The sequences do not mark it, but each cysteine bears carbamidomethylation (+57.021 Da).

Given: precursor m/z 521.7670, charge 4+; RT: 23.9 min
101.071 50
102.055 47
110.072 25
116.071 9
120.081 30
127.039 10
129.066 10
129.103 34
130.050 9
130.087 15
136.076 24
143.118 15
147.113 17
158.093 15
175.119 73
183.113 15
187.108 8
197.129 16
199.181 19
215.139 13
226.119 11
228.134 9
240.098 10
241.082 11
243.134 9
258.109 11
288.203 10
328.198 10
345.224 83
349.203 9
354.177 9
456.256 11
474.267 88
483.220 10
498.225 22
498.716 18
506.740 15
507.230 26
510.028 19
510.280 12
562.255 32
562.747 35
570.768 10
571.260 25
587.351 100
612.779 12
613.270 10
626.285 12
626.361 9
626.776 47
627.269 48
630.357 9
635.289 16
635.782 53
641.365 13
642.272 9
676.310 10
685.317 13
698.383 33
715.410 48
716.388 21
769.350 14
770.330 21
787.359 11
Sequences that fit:
* QQQHHQPQQ[+0.9840]EVQLEGLR (very low)
* QQQHHQPQ[+0.9840]QEVQLEGLR (very low)
* QQ[+0.9840]QHHQPQQEVQLEGLR (very low)
* Q[+0.9840]QQHHQPQQEVQLEGLR (very low)
The site of the modification is ambiguous.
Ions assigned (first sequence): a1 101.071 | immonium E 102.055 | immonium H 110.072 | y1-NH3 158.093 | y1 175.119 | internal-LE-CO 215.139 | internal-QP 226.119 | internal-VQ 228.134 | b2-NH3 240.098 | internal-LE 243.134 | internal-QQ[+0.9840] 258.109 | y2 288.203 | y3-NH3 328.198 | y3 345.224 | y6-H2O 2+ 349.203 | internal-QPQ 354.177 | y4-H2O 456.256 | y4 474.267 | internal-QPQQ[+0.9840] 483.220 | b8-NH3 2+ 498.225 | b8 2+ 506.740 | b9-H2O 2+ 562.255 | b9-NH3 2+ 562.747 | b9 2+ 571.260 | y5 587.351 | b10-H2O 2+ 626.776 | b10-NH3 2+ 627.269 | b10 2+ 635.782 | b5-NH3 642.272 | b11-H2O 2+ 676.310 | b11 2+ 685.317 | y6-NH3 698.383 | y6 715.410 | b6-H2O 769.350 | b6-NH3 770.330 | b6 787.359

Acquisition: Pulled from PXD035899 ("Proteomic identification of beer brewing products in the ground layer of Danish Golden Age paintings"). Palaeoproteomic analysis of the ground layer of canvas paintings from the Danish Golden Age, to identify the protein-based materials used. Samples from ten paintings were digested and measured by LC-MS/MS alongside laboratory blanks, and the data were also processed with a metabolomics workflow. Sample details: material: painting ground layer (canvas). For digestion, trypsin was used. Setup: Q Exactive HF, HCD.